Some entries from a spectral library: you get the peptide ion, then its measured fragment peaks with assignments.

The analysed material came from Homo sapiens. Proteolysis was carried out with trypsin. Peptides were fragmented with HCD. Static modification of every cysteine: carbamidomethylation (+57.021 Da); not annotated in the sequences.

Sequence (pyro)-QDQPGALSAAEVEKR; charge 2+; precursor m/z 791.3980
> ion at 130.404, 21
> ion at 131.950, 25
> ion at 175.118, 30 = y1
> ion at 197.909, 48
> ion at 226.119, 75 = int. QP
> ion at 244.174, 28
> ion at 265.607, 32
> ion at 303.215, 165 = y2
> ion at 317.020, 33
> ion at 339.201, 48 = int. PGAL
> ion at 353.146, 40
> ion at 355.124, 196 = b3
> ion at 403.692, 54
> ion at 412.753, 48
> ion at 432.257, 62 = y3
> ion at 432.750, 39
> ion at 440.734, 54
> ion at 509.198, 290 = b5
> ion at 531.325, 43 = y4
> ion at 580.236, 339 = b6
> ion at 614.339, 999 = y12^2
> ion at 660.366, 47 = y5
> ion at 669.372, 53
> ion at 669.856, 147 = y13-17^2
> ion at 670.350, 52
> ion at 678.369, 231 = y13^2
> ion at 679.360, 41
> ion at 693.323, 172 = b7
> ion at 731.405, 78 = y6
> ion at 759.372, 52
> ion at 759.889, 47
> ion at 782.387, 60 = p-18^2
> ion at 782.885, 198 = p-17^2
> ion at 786.389, 215
> ion at 786.719, 142
> ion at 802.436, 195 = y7
> ion at 842.505, 209
> ion at 865.493, 47
> ion at 870.655, 57
> ion at 889.474, 443 = y8
> ion at 1002.570, 345 = y9
> ion at 1003.560, 132
> ion at 1073.597, 48 = y10
> ion at 1227.681, 189 = y12
ID confidence: 99%

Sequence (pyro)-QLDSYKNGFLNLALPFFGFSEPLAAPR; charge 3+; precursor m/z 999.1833
> ion at 120.080, 155 = immonium F
> ion at 175.118, 39 = y1
> ion at 185.127, 31 = int. LA
> ion at 200.138, 39 = int. LN-28
> ion at 211.143, 36 = int. LP
> ion at 217.132, 298 = int. PF-28
> ion at 228.133, 138 = int. LN
> ion at 245.127, 292 = int. PF
> ion at 272.170, 190 = y2
> ion at 299.170, 38 = int. NLA
> ion at 340.148, 35 = b3
> ion at 343.207, 175 = y3
> ion at 364.200, 43
> ion at 392.195, 119 = int. PFF
> ion at 398.190, 47
> ion at 409.169, 41 = b4-18
> ion at 414.244, 63 = y4
> ion at 419.121, 45
> ion at 427.180, 74 = b4
> ion at 449.216, 85 = int. PFFG
> ion at 511.275, 54
> ion at 560.317, 51
> ion at 568.293, 64
> ion at 572.232, 73 = b5-18
> ion at 575.279, 74 = b10^2
> ion at 590.245, 39 = b5
> ion at 596.286, 63 = int. PFFGF
> ion at 623.791, 50 = b11-17^2
> ion at 624.380, 450 = y6
> ion at 632.300, 127 = b11^2
> ion at 674.359, 73
> ion at 683.314, 31 = int. PFFGFS
> ion at 688.842, 512 = b12^2
> ion at 715.850, 33 = b13-17^2
> ion at 718.368, 311 = y13^2
> ion at 724.362, 76 = b13^2
> ion at 753.422, 141 = y7
> ion at 774.910, 73 = y14^2
> ion at 805.404, 79
> ion at 812.356, 53
> ion at 832.378, 44 = b7
> ion at 840.453, 274 = y8
> ion at 858.482, 54
> ion at 889.400, 55 = b8
> ion at 952.472, 79
> ion at 971.563, 52
> ion at 987.521, 164 = y9
> ion at 1019.444, 48 = b9-17
> ion at 1036.468, 130 = b9
> ion at 1044.543, 479 = y10
> ion at 1132.534, 32 = b10-17
> ion at 1149.552, 72 = b10
> ion at 1191.610, 273 = y11
> ion at 1246.569, 62 = b11-17
> ion at 1263.595, 275 = b11
> ion at 1338.679, 82 = y12
> ion at 1376.678, 34 = b12
> ion at 1430.697, 67 = b13-17
> ion at 1435.730, 999 = y13
> ion at 1447.719, 93 = b13
> ion at 1543.777, 77 = b14-17
> ion at 1548.812, 72 = y14
> ion at 1560.797, 129 = b14
> ion at 1620.855, 33
ID confidence: 99%

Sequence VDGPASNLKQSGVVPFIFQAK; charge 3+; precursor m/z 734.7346
> ion at 120.080, 175 = immonium F
> ion at 127.087, 64 = int. GP-28
> ion at 129.102, 242 = y1-18
> ion at 130.086, 73 = y1-17
> ion at 147.112, 187 = y1
> ion at 155.082, 60 = int. GP
> ion at 169.097, 143 = int. PA
> ion at 187.107, 172 = a2
> ion at 197.129, 70 = int. VP
> ion at 215.102, 185 = b2
> ion at 217.133, 209 = int. PF-28
> ion at 218.149, 176 = y2
> ion at 229.118, 294
> ion at 233.165, 130 = int. FI-28
> ion at 242.187, 71 = int. LK
> ion at 244.129, 55 = a3
> ion at 245.128, 325 = int. PF
> ion at 246.181, 160
> ion at 261.159, 109 = int. FI
> ion at 270.108, 61 = int. DGP
> ion at 272.125, 60 = b3
> ion at 276.134, 111 = int. FQ
> ion at 299.172, 84
> ion at 323.172, 61
> ion at 328.198, 66 = y3-18
> ion at 329.181, 106 = y3-17
> ion at 341.146, 79 = int. DGPA
> ion at 342.202, 559
> ion at 346.208, 144 = y3
> ion at 347.171, 74 = int. FQA
> ion at 355.161, 58
> ion at 358.212, 261 = int. PFI
> ion at 360.229, 61
> ion at 372.189, 68 = int. QSGV
> ion at 390.203, 68
> ion at 393.249, 224
> ion at 425.744, 391 = y7^2
> ion at 458.239, 60
> ion at 461.275, 168
> ion at 477.284, 90
> ion at 489.270, 329
> ion at 493.276, 409 = y4
> ion at 500.281, 90
> ion at 505.280, 79 = int. PFIF
> ion at 506.283, 99
> ion at 506.332, 155
> ion at 527.281, 91
> ion at 540.279, 70 = b11-18^2
> ion at 588.338, 71
> ion at 599.349, 75
> ion at 606.359, 319 = y5
> ion at 633.337, 149 = int. PFIFQ
> ion at 704.375, 124 = int. PFIFQA
> ion at 753.428, 242 = y6
> ion at 850.480, 999 = y7
> ion at 949.550, 123 = y8
> ion at 1039.540, 61
> ion at 1105.628, 65 = y10
> ion at 1138.605, 65
> ion at 1154.578, 89 = b12
> ion at 1192.672, 131 = y11
> ion at 1193.654, 80
> ion at 1253.647, 106 = b13
> ion at 1303.690, 71
ID confidence: 99%